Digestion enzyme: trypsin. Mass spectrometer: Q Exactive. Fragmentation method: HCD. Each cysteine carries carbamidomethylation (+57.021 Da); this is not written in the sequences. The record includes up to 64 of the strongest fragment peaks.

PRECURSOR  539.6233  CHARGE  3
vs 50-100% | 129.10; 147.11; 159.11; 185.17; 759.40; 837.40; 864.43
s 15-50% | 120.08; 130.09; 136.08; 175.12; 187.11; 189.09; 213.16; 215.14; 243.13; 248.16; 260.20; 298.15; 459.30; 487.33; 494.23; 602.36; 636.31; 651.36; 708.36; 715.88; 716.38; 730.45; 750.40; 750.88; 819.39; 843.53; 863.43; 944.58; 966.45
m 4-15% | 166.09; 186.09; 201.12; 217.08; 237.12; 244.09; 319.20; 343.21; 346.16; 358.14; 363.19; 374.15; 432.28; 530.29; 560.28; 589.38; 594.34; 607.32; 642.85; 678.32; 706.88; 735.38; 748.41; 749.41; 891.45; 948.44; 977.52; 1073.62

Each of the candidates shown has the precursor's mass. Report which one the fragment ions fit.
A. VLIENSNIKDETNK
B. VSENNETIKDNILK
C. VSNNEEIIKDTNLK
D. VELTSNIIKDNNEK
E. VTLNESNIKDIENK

Pick B, VSENNETIKDNILK.

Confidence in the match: 99%
Assigned peaks: 147.11 is y1; 260.20 is y2; 487.33 is y4; 602.36 is y5; 730.45 is y6; 843.53 is y7; 944.58 is y8; 1073.62 is y9; 594.34 is y10++; 651.36 is y11++; 715.88 is y12++; 759.40 is y13++; 187.11 is b2; 129.10 is y1-H2O; 130.09 is y1-NH3; 642.85 is y11-NH3++; 706.88 is y12-H2O++; 750.88 is y13-NH3++; 159.11 is a2; 358.14 is int. ENN; 716.38 is y12++ 13C